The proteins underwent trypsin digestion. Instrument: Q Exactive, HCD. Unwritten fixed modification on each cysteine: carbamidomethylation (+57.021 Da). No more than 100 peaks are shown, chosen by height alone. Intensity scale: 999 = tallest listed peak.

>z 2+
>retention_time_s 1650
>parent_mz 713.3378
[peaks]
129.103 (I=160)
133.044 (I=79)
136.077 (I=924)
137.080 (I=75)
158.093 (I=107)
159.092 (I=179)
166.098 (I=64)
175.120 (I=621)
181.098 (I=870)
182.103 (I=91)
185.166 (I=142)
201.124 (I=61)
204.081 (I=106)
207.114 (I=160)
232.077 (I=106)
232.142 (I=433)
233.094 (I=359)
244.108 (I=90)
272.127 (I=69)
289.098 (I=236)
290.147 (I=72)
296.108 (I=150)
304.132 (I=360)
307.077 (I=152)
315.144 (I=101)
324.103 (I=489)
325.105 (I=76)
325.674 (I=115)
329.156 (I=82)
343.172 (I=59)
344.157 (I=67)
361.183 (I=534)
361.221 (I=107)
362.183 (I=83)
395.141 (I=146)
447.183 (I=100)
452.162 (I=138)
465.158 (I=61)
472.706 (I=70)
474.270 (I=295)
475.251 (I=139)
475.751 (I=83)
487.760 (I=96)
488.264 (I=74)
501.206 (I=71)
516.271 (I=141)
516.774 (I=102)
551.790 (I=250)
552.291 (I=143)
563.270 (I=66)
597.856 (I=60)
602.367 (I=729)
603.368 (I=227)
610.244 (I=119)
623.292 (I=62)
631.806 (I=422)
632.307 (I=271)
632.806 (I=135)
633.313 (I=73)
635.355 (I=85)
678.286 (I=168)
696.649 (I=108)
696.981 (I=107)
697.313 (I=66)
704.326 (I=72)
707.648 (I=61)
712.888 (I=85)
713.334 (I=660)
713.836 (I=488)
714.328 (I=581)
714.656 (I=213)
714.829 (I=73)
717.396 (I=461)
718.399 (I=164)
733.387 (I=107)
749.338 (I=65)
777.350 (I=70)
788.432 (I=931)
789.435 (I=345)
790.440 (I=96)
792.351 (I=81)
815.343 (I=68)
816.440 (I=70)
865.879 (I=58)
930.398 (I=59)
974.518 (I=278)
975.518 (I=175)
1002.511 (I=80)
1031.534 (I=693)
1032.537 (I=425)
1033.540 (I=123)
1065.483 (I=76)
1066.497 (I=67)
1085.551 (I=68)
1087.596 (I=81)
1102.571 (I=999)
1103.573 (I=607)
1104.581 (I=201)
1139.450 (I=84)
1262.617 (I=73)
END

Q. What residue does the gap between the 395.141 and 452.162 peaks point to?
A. The gap is 57.021, which matches glycine (G), residue mass 57.021.

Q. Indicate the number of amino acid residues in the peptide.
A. Residue count: 12.

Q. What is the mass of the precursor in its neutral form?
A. 1424.661 Da [(m/z − 1.00728) × 2].

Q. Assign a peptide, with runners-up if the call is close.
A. YCAGWADKIQ[Deamidated]GR
How sure: almost certain

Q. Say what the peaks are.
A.
133.044 immonium C(cam)
136.077 immonium Y
137.080 immonium Y isotope
158.093 y1-NH3
159.092 immonium W
175.120 y1
204.081 internal CA-CO
232.077 internal CA
232.142 y2
244.108 internal GW
289.098 internal CAG
296.108 a2
324.103 b2
325.105 b2 isotope
343.172 y3-H2O
344.157 y3-NH3
361.183 y3
362.183 y3 isotope
395.141 b3
452.162 b4
474.270 y4
487.760 y8++
488.264 y8++ isotope
516.271 y9++
516.774 y9++ isotope
551.790 y10++
552.291 y10++ isotope
602.367 y5
603.368 y5 isotope
623.292 y11-NH3++
631.806 y11++
632.307 y11++ isotope
632.806 y11++ 2nd isotope
633.313 y11++ 3rd isotope
704.326 precursor-H2O++
713.334 precursor++
713.836 precursor++ isotope
717.396 y6
718.399 y6 isotope
788.432 y7
789.435 y7 isotope
790.440 y7 2nd isotope
974.518 y8
975.518 y8 isotope
1031.534 y9
1032.537 y9 isotope
1033.540 y9 2nd isotope
1065.483 b9
1085.551 y10-NH3
1102.571 y10
1103.573 y10 isotope
1104.581 y10 2nd isotope

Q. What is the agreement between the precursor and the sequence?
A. The calculated m/z equals 713.3326; accordingly, the error equals +7.3 ppm.